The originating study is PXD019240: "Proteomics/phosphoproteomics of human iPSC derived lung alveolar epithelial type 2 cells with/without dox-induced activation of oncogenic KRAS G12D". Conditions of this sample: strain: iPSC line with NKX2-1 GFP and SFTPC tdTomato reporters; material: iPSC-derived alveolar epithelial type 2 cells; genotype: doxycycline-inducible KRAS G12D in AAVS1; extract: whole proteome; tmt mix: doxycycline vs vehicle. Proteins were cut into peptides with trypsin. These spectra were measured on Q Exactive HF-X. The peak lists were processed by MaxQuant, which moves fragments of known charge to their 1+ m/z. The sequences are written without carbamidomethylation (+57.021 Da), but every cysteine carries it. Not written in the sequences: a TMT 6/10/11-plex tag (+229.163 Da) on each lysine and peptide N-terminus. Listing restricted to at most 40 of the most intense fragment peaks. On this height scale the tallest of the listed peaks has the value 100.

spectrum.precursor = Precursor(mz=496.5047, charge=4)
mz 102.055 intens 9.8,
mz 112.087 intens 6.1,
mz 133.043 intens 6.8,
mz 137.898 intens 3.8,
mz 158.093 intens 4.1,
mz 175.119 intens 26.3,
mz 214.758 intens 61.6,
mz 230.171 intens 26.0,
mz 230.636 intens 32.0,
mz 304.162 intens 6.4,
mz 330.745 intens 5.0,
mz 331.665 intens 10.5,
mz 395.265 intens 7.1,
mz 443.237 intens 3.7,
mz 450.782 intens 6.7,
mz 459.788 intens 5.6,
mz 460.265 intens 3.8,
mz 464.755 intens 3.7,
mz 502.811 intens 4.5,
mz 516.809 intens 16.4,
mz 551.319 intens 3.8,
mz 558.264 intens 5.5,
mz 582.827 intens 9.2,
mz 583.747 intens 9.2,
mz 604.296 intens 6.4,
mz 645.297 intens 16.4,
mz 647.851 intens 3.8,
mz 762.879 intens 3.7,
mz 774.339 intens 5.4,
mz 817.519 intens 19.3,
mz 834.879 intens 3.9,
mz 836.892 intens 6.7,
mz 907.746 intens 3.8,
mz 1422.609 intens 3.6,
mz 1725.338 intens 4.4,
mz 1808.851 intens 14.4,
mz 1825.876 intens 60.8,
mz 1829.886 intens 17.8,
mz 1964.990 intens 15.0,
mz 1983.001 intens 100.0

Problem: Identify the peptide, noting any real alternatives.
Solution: TKETNCESDRER
Match confidence: high
Other contenders: n/a

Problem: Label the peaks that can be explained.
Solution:
prec: 1983.00
y3++: 230.64
y1: 175.12
whole tag: 230.17
b3: 817.52
b5++: 516.81
y5-NH3: 645.30
y5++: 331.67
imm. E: 102.06
y9++: 583.75
imm. C(cam): 133.04
b4-H2O++: 450.78
y2: 304.16
imm. R-NH3: 112.09
b4++: 459.79
y4-NH3: 558.26
y6-NH3: 774.34
y1-NH3: 158.09
y3: 460.27
y3-NH3: 443.24

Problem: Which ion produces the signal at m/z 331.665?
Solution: That peak, m/z 331.665, is y5++: the last 5 residues (SDRER), charge 2+.